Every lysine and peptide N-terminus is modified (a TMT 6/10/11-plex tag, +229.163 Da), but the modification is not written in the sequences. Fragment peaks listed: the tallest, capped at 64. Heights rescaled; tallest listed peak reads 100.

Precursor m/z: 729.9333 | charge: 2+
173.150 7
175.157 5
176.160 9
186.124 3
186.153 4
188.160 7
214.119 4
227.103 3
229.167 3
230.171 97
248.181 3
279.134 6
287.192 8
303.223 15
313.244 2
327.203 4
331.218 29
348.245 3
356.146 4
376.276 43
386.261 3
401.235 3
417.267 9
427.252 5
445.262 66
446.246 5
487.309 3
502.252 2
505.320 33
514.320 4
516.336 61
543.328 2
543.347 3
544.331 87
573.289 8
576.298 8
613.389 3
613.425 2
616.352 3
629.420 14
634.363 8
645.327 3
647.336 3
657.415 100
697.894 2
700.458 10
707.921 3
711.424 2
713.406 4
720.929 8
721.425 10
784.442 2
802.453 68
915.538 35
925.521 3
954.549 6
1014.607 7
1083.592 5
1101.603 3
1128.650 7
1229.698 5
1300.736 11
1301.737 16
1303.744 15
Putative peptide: TNVLAPEEK (prob. 99%)
Chemical formula: C59[13C]8H113N13[15N]2O20 | Precursor mass error: +1.7 ppm | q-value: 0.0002 | From protein: AFG3 like matrix AAA peptidase subunit 2, isoform A (Afg3l2, Q8T4G5) | Measured neutral mass: 1457.852 Da | Order not shown by the fragments: A5-P6
Matched peaks: 376.276 y1; 505.320 y2; 634.363 y3; 802.453 y5; 915.538 y6; 1014.607 y7; 1128.650 y8; 331.218 b1; 445.262 b2; 544.331 b3; 657.415 b4; 954.549 b7; 1083.592 b8; 487.309 y2-H2O; 616.352 y3-H2O; 713.406 y4-H2O; 784.442 y5-H2O; 427.252 b2-H2O; 711.424 b5-NH3; 303.223 a1; 417.267 a2; 516.336 a3; 629.420 a4; 720.929 parent-H2O^2+; 721.425 parent-NH3^2+; 186.124 NV-CO internal; 214.119 NV internal; 227.103 PE internal; 327.203 NVL internal; 356.146 PEE internal; 230.171 tag ion

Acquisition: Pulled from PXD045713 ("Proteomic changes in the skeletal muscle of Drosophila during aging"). organism=Drosophila melanogaster. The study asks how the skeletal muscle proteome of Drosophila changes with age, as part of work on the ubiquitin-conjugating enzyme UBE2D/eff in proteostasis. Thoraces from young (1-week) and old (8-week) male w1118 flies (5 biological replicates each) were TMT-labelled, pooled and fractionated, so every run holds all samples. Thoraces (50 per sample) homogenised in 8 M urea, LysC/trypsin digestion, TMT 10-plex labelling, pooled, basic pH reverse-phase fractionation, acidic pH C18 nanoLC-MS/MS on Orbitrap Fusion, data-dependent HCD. Experimental condition: run type: fraction series; strain: w1118; material: thorax (skeletal muscle), male; mixed conditions: age 1 week and 8 weeks; fraction: 15. Enzymatic digestion was performed using trypsin. MS instrument: Orbitrap Fusion | fragmentation: HCD.